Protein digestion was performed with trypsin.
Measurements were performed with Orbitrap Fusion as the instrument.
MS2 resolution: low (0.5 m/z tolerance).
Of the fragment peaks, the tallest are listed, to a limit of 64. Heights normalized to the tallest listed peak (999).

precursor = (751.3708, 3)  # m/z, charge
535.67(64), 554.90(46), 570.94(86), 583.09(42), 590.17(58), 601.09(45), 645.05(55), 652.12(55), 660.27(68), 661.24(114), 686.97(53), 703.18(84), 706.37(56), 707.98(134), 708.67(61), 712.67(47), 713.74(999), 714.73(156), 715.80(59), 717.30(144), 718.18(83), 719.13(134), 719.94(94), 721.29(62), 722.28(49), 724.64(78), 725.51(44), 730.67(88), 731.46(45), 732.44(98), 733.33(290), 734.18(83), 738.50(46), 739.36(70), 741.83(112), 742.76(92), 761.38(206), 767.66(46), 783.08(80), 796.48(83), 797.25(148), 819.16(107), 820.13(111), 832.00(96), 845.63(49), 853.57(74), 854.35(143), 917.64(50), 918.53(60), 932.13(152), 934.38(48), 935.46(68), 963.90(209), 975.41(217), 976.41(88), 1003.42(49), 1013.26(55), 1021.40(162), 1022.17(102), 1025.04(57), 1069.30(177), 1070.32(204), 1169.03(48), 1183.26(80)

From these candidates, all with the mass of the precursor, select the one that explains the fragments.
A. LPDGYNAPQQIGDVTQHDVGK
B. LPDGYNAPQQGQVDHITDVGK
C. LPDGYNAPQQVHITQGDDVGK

Selected: C, LPDGYNAPQQVHITQGDDVGK. Series b and y, matched ions: 15 for A, 14 for B and 25 for C.

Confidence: almost certain, 99%
Labelled peaks:
590.17  y6
819.16  y8
932.13  y9
1069.30  y10
712.67  y13++
761.38  y14++
797.25  y15++
935.46  y17++
963.90  y18++
1021.40  y19++
1070.32  y20++
713.74  y20+++
660.27  b6
1183.26  b11
717.30  b13++
767.66  b14++
832.00  b15++
975.41  b18++
1025.04  b19++